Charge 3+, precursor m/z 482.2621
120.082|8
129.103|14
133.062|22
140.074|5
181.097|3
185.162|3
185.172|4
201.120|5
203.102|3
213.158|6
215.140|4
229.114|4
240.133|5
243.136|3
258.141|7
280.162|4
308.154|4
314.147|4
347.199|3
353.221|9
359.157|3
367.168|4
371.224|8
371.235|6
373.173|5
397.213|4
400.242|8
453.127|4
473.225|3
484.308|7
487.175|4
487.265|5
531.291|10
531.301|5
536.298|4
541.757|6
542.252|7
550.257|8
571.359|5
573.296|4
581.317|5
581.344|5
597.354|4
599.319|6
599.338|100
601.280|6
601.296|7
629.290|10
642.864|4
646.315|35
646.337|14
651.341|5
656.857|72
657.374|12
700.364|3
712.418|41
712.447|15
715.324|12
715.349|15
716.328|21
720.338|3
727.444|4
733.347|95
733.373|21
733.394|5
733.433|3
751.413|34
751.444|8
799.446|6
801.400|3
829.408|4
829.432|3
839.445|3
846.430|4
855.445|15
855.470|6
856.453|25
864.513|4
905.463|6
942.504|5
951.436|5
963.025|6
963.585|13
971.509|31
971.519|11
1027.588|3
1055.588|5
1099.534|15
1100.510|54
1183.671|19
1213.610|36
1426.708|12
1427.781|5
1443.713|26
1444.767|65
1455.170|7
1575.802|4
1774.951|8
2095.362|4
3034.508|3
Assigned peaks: [(133.062, "y1"), (201.120, "IS internal"), (215.140, "EL-CO internal"), (229.114, "LD internal"), (240.133, "b2-H2O"), (243.136, "EL internal"), (258.141, "b2"), (353.221, "b3-H2O"), (367.168, "y6(2+)"), (371.224, "b3"), (400.242, "b7(2+)"), (484.308, "b4"), (531.291, "y4"), (581.317, "b5-H2O"), (599.338, "b5"), (629.290, "y5-NH3"), (646.315, "y5"), (656.857, "b11(2+)"), (712.418, "b6"), (715.349, "y6-H2O"), (716.328, "y6-NH3"), (733.347, "y6"), (799.446, "b7"), (829.408, "y7-NH3"), (846.430, "y7"), (1183.671, "b10"), (1444.767, "prec")]
Best candidate: KELLDISDRLEN (0.99)
Elemental formula: C61H105N17O23
Precursor mass error: +5.2 ppm
Share of listed intensity explained: 48%
Backbone bonds with an ion: 9 of 11
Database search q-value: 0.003
Source protein: Macrophage-expressed gene 1 protein (MPEG1, Q2M385)
Position in protein: 173-184
Taxon: Homo sapiens
Order not shown by the fragments: K1-E2, R9-L10

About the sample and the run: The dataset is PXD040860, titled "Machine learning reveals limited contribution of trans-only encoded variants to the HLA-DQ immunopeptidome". The sample under study is from Homo sapiens. HLA-DQ-bound peptides were purified with an HLA-DQ-specific antibody from 16 HLA-homozygous B lymphoblastoid cell lines covering 14 frequent HLA-DQ molecules. The data were used to train and evaluate a peptide presentation predictor and to test whether trans-only HLA-DQ alpha/beta variants contribute to the HLA-DQ immunopeptidome. Each cell line's eluate was fractionated by reversed-phase HPLC, and each fraction was run separately. Experimental condition: run type: fraction series; strain: IHW09061; material: HLA-homozygous B lymphoblastoid cells; medium: RPMI with 15% fetal bovine serum and sodium pyruvate; extract: HLA-DQ-bound peptides (SPVL3 antibody affinity eluate); fraction: RP-HPLC fraction 20. A protease was not used on the sample before the peptides were measured. The mass spectrometer used for acquisition was TripleTOF 5600.